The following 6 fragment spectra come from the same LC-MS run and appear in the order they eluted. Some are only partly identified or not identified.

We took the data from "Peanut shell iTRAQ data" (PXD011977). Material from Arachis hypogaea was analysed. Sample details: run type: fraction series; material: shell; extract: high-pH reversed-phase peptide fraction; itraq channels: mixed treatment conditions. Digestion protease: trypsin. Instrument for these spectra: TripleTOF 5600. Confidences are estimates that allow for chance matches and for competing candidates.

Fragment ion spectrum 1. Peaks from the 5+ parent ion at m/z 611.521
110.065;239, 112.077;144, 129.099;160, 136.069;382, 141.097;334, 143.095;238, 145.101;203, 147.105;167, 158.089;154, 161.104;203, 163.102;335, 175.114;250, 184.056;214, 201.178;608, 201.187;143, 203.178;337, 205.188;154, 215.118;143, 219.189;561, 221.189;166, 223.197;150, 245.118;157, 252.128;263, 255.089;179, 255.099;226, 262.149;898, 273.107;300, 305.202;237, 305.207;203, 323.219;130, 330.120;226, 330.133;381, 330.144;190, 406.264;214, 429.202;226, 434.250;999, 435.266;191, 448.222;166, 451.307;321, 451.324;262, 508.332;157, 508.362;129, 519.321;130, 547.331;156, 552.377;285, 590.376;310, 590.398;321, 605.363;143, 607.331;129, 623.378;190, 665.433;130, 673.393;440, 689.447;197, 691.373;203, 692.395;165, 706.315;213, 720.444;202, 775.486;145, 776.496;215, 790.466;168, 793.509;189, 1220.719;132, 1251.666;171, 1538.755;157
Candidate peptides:
* [+304.2054]-EIGSVQDPATAAASQANK[+304.2054]EEADSR	90%
Formula: C112[13C]14H209N37[15N]2O48 | Monoisotopic mass: 3052.5523 Da | Explained intensity: 24% | Cleavages seen: 7 of 23 | Measured neutral mass: 3052.569 Da
Fragment assignments:
| m/z | ion |
|---|---|
| 158.089 | y1-NH3 |
| 245.118 | y2-NH3 |
| 262.149 | y2 |
| 406.264 | a1 |
| 434.250 | b1 |
| 448.222 | y4 |
| 547.331 | b2 |
| 673.393 | b4-H2O |
| 691.373 | b4 |
| 790.466 | b5 |
| 1538.755 | y11 |

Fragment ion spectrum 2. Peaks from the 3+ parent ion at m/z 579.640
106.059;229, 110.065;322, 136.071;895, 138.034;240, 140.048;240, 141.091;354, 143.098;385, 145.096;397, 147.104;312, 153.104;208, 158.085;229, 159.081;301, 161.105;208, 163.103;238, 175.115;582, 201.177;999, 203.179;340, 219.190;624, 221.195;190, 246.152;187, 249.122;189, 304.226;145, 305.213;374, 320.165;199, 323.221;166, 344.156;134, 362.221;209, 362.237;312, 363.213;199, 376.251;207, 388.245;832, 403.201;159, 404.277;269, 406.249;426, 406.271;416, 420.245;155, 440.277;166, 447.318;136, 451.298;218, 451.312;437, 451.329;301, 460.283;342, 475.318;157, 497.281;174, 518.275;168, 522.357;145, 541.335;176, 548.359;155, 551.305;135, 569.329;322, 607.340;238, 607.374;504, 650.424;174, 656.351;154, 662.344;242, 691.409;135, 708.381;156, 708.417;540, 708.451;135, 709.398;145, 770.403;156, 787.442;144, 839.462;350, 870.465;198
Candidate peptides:
* [+304.2054]-TYSNQMTFATIR	50%
Measured neutral mass: 1735.898 Da
Fragment assignments:
| m/z | ion |
|---|---|
| 305.213 | cleaved tag |
| 406.271 | b1 |
| 460.283 | y4 |
| 541.335 | a2 |
| 551.305 | b2-H2O |
| 569.329 | b2 |
| 656.351 | b3 |
| 708.417 | y6 |
| 770.403 | b4 |
| 839.462 | y7 |

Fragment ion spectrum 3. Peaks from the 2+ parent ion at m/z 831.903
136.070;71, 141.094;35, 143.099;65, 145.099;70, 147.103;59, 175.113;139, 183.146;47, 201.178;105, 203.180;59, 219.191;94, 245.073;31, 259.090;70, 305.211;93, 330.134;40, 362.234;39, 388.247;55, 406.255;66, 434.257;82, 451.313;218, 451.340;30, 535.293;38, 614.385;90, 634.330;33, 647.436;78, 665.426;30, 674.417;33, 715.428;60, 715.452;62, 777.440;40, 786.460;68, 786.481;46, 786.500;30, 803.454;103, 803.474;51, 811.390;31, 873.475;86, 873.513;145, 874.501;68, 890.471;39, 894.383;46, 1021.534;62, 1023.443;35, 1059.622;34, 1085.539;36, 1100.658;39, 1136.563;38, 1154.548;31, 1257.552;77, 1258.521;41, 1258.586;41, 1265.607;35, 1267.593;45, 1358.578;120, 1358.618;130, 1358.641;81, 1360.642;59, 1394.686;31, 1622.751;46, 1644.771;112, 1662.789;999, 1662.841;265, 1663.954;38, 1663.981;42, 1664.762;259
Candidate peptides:
* [+304.2054]-TYAEMENVMDR	90%
Formula: C62[13C]7H111N18[15N]O24S2 | Monoisotopic mass: 1661.7696 Da | Explained intensity: 5% | Cleavages seen: 3 of 10 | Measured neutral mass: 1661.791 Da
Fragment assignments:
| m/z | ion |
|---|---|
| 305.211 | cleaved tag |
| 406.255 | b1 |
| 894.383 | y7 |
| 1023.443 | y8 |

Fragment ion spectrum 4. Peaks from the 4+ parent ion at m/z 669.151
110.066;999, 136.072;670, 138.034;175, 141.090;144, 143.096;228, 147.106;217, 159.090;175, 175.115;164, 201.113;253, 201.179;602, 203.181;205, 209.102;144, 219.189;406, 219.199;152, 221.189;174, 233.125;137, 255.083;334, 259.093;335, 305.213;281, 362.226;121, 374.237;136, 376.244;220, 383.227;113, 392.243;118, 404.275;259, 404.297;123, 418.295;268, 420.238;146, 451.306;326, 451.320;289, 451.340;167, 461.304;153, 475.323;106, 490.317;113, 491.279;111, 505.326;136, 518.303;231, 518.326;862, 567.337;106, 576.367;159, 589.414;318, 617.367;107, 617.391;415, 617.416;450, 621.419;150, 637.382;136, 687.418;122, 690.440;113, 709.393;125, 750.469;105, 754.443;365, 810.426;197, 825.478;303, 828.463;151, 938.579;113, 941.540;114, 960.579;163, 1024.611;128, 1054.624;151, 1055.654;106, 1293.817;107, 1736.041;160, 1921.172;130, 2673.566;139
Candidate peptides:
* [+304.2054]-VNVHALVVDELRPAEYLK[+304.2054]	90%
Formula: C108[13C]14H201N31[15N]2O33 | Monoisotopic mass: 2672.5475 Da | Explained intensity: 24% | Cleavages seen: 8 of 17 | Measured neutral mass: 2672.575 Da
Fragment assignments:
| m/z | ion |
|---|---|
| 305.213 | cleaved tag |
| 404.275 | b1 |
| 420.238 | y4-NH3^2+ |
| 451.320 | y1 |
| 518.326 | b2 |
| 617.367 | b9-H2O^2+ |
| 617.391 | b3 |
| 754.443 | b4 |
| 825.478 | b5 |
| 938.579 | b6 |
| 1024.611 | y6 |
| 2673.566 | p |

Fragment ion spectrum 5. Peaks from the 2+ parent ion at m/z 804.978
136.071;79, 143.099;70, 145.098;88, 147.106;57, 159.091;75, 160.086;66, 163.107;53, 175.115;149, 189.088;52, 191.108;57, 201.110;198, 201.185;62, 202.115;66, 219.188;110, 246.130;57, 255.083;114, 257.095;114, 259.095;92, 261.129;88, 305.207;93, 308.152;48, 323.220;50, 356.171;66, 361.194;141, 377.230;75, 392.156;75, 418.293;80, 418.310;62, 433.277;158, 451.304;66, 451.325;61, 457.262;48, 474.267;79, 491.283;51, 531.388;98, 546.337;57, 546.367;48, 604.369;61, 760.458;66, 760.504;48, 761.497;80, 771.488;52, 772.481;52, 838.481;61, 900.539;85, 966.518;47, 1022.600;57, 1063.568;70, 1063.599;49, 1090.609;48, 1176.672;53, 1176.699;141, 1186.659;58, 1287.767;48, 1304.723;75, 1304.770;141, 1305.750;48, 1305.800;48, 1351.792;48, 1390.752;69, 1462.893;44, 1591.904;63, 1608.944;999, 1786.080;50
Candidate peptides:
* [+304.2054]-QLYELALGLER	90%
Formula: C66[13C]7H121N18[15N]O21 | Monoisotopic mass: 1607.9190 Da | Explained intensity: 10% | Cleavages seen: 5 of 10 | Measured neutral mass: 1607.941 Da
Fragment assignments:
| m/z | ion |
|---|---|
| 377.230 | y7-H2O^2+ |
| 433.277 | b1 |
| 474.267 | y4 |
| 1022.600 | b6 |
| 1063.568 | y9 |
| 1176.672 | y10 |
| 1287.767 | b9-H2O |
| 1305.750 | b9 |

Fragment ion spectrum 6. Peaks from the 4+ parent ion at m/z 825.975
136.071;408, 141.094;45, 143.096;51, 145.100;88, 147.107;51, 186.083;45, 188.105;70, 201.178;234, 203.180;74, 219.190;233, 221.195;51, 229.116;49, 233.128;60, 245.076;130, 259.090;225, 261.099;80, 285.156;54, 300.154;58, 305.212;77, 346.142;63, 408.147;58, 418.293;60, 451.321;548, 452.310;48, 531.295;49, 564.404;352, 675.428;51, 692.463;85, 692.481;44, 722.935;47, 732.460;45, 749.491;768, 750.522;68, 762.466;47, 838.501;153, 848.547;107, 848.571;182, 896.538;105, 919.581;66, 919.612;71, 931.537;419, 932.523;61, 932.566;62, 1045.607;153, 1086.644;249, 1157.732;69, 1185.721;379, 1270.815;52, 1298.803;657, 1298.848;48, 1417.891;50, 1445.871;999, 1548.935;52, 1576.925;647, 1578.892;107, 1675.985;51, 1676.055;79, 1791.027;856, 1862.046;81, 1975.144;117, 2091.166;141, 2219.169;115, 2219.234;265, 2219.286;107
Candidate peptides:
* [+304.2054]-K[+304.2054]GYEVLFMVDAIDEYAVGQLK[+304.2054]	99%
Formula: C131[13C]21H242N33[15N]3O42S | Monoisotopic mass: 3299.8244 Da | Explained intensity: 65% | Cleavages seen: 16 of 20 | Measured neutral mass: 3299.871 Da
Fragment assignments:
| m/z | ion |
|---|---|
| 245.076 | int DE |
| 285.156 | int VGQ |
| 305.212 | cleaved tag |
| 451.321 | y1 |
| 564.404 | y2 |
| 675.428 | y3-NH3 |
| 692.463 | y3 |
| 732.460 | y4-NH3 |
| 749.491 | y4 |
| 838.501 | b9^2+ |
| 848.547 | y5 |
| 919.581 | y6 |
| 931.537 | b11^2+ |
| 1086.644 | b4 |
| 1185.721 | b5 |
| 1270.815 | a6 |
| 1298.803 | b6 |
| 1445.871 | b7 |
| 1576.925 | b8 |
| 1675.985 | b9 |
| 1791.027 | b10 |
| 1862.046 | b11 |
| 1975.144 | b12 |
| 2219.169 | b14 |